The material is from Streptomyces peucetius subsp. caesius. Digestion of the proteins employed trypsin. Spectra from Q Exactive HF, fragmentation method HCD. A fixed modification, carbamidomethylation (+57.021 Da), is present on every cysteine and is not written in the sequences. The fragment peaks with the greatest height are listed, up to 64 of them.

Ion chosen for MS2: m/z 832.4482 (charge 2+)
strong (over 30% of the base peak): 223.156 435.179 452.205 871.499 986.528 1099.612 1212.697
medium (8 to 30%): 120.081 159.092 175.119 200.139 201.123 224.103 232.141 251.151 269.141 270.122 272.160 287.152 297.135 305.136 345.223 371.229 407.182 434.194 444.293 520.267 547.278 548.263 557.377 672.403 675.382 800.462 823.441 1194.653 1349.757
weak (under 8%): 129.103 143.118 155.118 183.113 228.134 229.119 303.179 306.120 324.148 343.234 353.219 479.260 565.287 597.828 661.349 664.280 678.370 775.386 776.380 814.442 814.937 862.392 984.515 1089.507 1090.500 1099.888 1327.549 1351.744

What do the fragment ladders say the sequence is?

Neutral mass 1662.882 Da (precursor m/z 832.4482, 2+).

y ions: C-terminus first, starting mass water plus a proton (19.018):
y1 175.119: +156.101 = R
y2 232.141: +57.022 = G
y3 345.223: +113.082 = L/I
y4 444.293: +99.070 = V
y5 557.377: +113.084 = L/I
y6 672.403: +115.026 = D
y7 800.462: +128.059 = Q
y8 871.499: +71.037 = A
y9 986.528: +115.029 = D
y10 1099.612: +113.084 = L/I
y11 1212.697: +113.085 = L/I
y12 1349.757: +137.060 = H
From the final y ion to the full peptide (MH+): 314.13 = a gap (could be Q + W, in either order)

b series | from N-terminus | start H+ (1.007):
b 452.205: +451.198 = a gap that this step does not resolve
b 565.287: +113.082 = L/I
b 678.370: +113.083 = L/I

Reading, N- to C-terminus: [gap 314.13]HLLDAQDLVLGR (unresolved stretches are given as masses). L = Leu or Ile.

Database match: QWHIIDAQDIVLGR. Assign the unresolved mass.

314.13 = QW (calculated 314.138)
The peptide's calculated mass is 1662.884 Da.

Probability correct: 0.99
Explained peaks: immonium W 159.092 | y1+ 175.119 | ID-CO internal 201.123 | HI-CO internal 223.156 | ID internal 229.119 | y2+ 232.141 | HI internal 251.151 | a2+ 287.152 | b2-H2O+ 297.135 | WH internal 324.148 | y3+ 345.223 | b3-H2O+ 434.194 | b3-NH3+ 435.179 | y4+ 444.293 | b3+ 452.205 | HIID internal 479.260 | b4-H2O+ 547.278 | b4-NH3+ 548.263 | y5+ 557.377 | b4+ 565.287 | b5-NH3+ 661.349 | y6+ 672.403 | y12++ 675.382 | b5+ 678.370 | b6-H2O+ 775.386 | b6-NH3+ 776.380 | y7+ 800.462 | precursor-H2O++ 823.441 | y8+ 871.499 | y9+ 986.528 | b9-H2O+ 1089.507 | b9-NH3+ 1090.500 | y10+ 1099.612 | y11+ 1212.697 | y12+ 1349.757